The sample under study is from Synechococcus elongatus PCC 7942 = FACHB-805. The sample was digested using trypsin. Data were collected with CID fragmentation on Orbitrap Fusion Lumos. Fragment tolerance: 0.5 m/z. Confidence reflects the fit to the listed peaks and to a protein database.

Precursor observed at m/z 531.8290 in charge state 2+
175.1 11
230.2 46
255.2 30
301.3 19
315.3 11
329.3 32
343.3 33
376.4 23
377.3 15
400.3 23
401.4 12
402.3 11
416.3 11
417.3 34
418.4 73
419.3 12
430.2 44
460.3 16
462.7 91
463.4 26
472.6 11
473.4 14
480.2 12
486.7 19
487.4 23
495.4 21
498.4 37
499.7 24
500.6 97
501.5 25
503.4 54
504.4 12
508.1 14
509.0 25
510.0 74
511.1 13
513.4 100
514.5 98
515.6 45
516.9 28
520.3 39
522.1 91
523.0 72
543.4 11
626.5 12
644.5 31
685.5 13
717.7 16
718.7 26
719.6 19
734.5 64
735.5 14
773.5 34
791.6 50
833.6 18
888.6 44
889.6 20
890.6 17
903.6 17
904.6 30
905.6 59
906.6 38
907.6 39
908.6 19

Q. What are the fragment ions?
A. 175.1 = y1; 419.3 = y3; 520.3 = y4; 734.5 = y6; 329.3 = b1; 430.2 = b2; 543.4 = b3; 644.5 = b4; 791.6 = b5; 888.6 = b6; 626.5 = b4-H2O; 773.5 = b5-H2O; 301.3 = a1; 735.5 = y6 iso1; 889.6 = b6 iso1

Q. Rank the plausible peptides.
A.
#1 [+229.1629]-VTLTFPR (0.98)

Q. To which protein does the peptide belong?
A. Iron-sulfur cluster binding protein (Synpcc7942_2129, Q31LB0), residues 5 to 11.

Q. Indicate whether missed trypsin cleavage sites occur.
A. No missed sites.